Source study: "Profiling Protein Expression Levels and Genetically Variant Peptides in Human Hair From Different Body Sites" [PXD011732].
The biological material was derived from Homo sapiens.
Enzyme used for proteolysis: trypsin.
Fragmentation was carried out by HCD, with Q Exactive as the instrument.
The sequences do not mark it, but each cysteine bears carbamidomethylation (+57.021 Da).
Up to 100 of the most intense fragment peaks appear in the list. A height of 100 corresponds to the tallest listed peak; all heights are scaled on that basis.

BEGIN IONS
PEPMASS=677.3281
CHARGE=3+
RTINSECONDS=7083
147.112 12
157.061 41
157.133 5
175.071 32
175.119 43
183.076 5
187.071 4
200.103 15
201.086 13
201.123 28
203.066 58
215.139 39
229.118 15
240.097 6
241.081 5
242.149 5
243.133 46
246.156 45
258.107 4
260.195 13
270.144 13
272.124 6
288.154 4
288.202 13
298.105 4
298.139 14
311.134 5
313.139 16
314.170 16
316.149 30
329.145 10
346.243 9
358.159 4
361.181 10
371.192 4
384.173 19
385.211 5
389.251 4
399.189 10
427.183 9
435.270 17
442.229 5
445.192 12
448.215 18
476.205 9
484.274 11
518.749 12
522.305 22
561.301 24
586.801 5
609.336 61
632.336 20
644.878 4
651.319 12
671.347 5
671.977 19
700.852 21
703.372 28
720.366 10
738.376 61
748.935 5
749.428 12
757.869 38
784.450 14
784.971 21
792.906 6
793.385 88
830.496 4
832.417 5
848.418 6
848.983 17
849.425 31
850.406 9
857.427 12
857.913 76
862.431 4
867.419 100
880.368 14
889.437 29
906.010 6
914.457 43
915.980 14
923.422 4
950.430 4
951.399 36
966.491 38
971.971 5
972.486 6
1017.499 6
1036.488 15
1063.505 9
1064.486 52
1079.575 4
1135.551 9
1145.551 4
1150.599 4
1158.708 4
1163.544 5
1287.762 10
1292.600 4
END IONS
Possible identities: {"SDLEANVEALVEESSFLR + a sodium ion in place of a proton (+21.982 Da) (site open)": 0.90}
From protein: Keratin, type II cuticular Hb5 (KRT85, P78386) | Protein's organism: Homo sapiens | Measured neutral mass: 2028.962 Da
Marked peaks:
- a2, 175.071
- y1, 175.119
- int. EA-H2O, 183.076
- int. EA, 201.086
- int. DL-CO, 201.123
- b2, 203.066
- int. LE-CO, 215.139
- int. DL, 229.118
- int. LE, 243.133
- a3, 288.154
- y2, 288.202
- b3-H2O, 298.139
- int. LEA, 314.170
- b3, 316.149
- int. DLE, 358.159
- y6-NH3++, 361.181
- b4-H2O, 427.183
- y3, 435.270
- b4, 445.192
- y4, 522.305
- y5, 609.336
- y11++, 651.319
- y12++, 700.852
- y6-H2O, 720.366
- y6, 738.376
- y13++, 757.869
- y14++, 793.385
- y15++, 857.913
- y7, 867.419
- b8, 880.368
- y16++, 914.457
- b9, 951.399
- y8, 966.491
- y17++, 971.971
- a10, 1036.488
- b10, 1064.486
- y9, 1079.575
- b11-H2O, 1145.551
- y10, 1150.599
- b11, 1163.544
- b12, 1292.600